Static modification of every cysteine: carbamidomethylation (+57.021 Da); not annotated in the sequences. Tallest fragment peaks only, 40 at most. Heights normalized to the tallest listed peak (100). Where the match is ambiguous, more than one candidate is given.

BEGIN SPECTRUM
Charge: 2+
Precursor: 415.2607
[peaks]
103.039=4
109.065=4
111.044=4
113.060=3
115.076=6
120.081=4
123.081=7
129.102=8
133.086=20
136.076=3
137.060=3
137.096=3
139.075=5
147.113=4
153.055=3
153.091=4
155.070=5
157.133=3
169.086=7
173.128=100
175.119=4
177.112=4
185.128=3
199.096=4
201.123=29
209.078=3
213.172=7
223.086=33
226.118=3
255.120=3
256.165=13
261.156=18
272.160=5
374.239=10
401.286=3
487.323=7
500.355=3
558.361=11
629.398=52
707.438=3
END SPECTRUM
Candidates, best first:
- SLAALLNK - 0.99
PTMs: none
Formula: C37H68N10O11
Calculated mass: 828.5069 Da
Precursor mass error: -0.1 ppm
Bond coverage: 6 of 7
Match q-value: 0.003
Taxon: Homo sapiens
Stretches of unproven order: S1-L2
Marked peaks: 147.113 y1, 261.156 y2, 374.239 y3, 487.323 y4, 558.361 y5, 629.398 y6, 201.123 b2, 272.160 b3, 129.102 y1-H2O, 173.128 a2, 157.133 int(LA-CO), 185.128 int(LA), 256.165 int(LAA)

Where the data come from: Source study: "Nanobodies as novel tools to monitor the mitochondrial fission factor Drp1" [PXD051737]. The sample analysed here came from Homo sapiens. Enzymatic digestion was performed using trypsin. Run on Q Exactive HF. Charge deconvolution was applied to those fragments whose charge was readable.